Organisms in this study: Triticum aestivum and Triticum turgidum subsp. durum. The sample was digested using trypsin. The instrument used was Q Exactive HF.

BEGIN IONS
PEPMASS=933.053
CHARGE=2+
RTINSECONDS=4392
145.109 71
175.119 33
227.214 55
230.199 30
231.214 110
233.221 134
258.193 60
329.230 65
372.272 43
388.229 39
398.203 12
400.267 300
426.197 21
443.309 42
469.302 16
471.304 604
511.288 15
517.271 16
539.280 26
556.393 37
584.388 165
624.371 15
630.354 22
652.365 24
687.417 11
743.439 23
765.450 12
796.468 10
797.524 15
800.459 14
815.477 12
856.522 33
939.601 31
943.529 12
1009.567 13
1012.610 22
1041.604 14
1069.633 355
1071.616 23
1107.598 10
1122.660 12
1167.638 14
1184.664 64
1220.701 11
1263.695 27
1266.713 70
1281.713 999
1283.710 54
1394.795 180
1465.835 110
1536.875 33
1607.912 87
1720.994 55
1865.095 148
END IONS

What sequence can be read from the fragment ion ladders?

Precursor (2+) at m/z 933.053: neutral mass 1864.091 Da.

Reading from the C-terminal end, the y series starts at water plus a proton (19.018):
y1 175.119: +156.101 = R
y3 388.229: +213.110 = tentatively G + R, or N + V, order unknown
y4 517.271: +129.042 = E
y5 630.354: +113.083 = L/I
y6 743.439: +113.085 = L/I
y7 856.522: +113.083 = L/I
y 1012.610: +156.088 = tentatively R, or G + V, order unknown
y 1069.633: +57.023 = G
y 1184.664: +115.031 = D
y 1281.713: +97.049 = P
y 1394.795: +113.082 = L/I
y 1465.835: +71.040 = A
y 1536.875: +71.040 = A
y 1607.912: +71.037 = A
What is left from the last y ion to MH+: 257.19 = L/I with the terminal +144.10

b series, read from the N-terminus, starting from a proton (1.007):
b1 258.193: +257.186 = L/I with the terminal +144.10
b2 329.230: +71.037 = A
b3 400.267: +71.037 = A
b4 471.304: +71.037 = A
b5 584.388: +113.084 = L/I
b7 796.468: +212.080 = tentatively D + P, order unknown
b 1122.660: +326.192 = a stretch of undetermined residues

These steps get as far as (+144.10)-LAAALPDG[gap 156.088]LLLE[gap 213.110]R, leaving the gaps open. Leu and Ile weigh the same, so both are written L.

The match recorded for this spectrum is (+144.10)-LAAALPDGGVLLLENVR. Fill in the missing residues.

- GV: calculated 156.090, observed 156.088
- NV: calculated 213.111, observed 213.110
The peptide's calculated mass is 1864.090 Da.

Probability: 99%
Ion assignments: 175.119 y1, 388.229 y3, 517.271 y4, 630.354 y5, 743.439 y6, 856.522 y7, 1012.610 y9, 1069.633 y10, 1184.664 y11, 1281.713 y12, 1394.795 y13, 1465.835 y14, 1536.875 y15, 1607.912 y16, 258.193 b1, 329.230 b2, 400.267 b3, 471.304 b4, 584.388 b5, 796.468 b7, 1122.660 b11, 1167.638 y11-NH3, 1263.695 y12-H2O, 230.199 a1, 372.272 a3, 443.309 a4, 556.393 a5, 1865.095 p, 426.197 int PDGGV, 469.302 int LLLE, 539.280 int PDGGVL, 145.109 whole tag